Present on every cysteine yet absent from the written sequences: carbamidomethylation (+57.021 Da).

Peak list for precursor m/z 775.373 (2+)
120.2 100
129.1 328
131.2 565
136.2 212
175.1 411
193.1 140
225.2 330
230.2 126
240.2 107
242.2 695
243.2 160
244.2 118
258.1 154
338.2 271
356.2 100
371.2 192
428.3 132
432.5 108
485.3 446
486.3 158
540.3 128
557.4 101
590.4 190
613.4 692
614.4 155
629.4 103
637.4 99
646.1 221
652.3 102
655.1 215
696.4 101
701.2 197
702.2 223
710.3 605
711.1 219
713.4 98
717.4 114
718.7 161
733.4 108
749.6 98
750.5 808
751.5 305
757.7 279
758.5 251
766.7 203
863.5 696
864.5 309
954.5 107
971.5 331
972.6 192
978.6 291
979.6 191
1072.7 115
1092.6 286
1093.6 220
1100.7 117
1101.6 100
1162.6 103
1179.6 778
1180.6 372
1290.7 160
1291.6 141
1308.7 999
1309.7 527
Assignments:
1308.7 → y10
750.5 → y5
1179.6 → y9
863.5 → y6
242.2 → b2
613.4 → y4
1309.7 → y10 isotope
485.3 → y3
175.1 → y1
1180.6 → y9 isotope
225.2 → b2-NH3
864.5 → y6 isotope
751.5 → y5 isotope
978.6 → y7
1092.6 → y8
338.2 → y2
1093.6 → y8 isotope
655.1 → y10++
136.2 → imm(Y)
766.7 → prec-H2O++
371.2 → b3
979.6 → y7 isotope
590.4 → y9++
1290.7 → y10-H2O
486.3 → y3 isotope
614.4 → y4 isotope
432.5 → y6++
733.4 → y5-NH3
1162.6 → y9-NH3
120.2 → imm(F)
Potential peptides:
#1 LQESNDLHQFYR (prob. 99%)
Mods: none | Molecular formula: C68H100N20O22 | Theoretical neutral mass: 1548.7321 Da | Cleavages seen: 10 of 11 | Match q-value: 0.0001 | Taxon: Exaiptasia diaphana | Order taken from the database: L1-Q2

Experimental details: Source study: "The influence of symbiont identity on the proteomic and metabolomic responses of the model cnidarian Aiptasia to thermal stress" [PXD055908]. The specimen is from Exaiptasia diaphana. Sample conditions: material: host tissue fraction (symbionts removed). The digest was prepared with trypsin. Instrument: Orbitrap Fusion Lumos, HCD. Expect fragment mass errors of up to 0.5 m/z.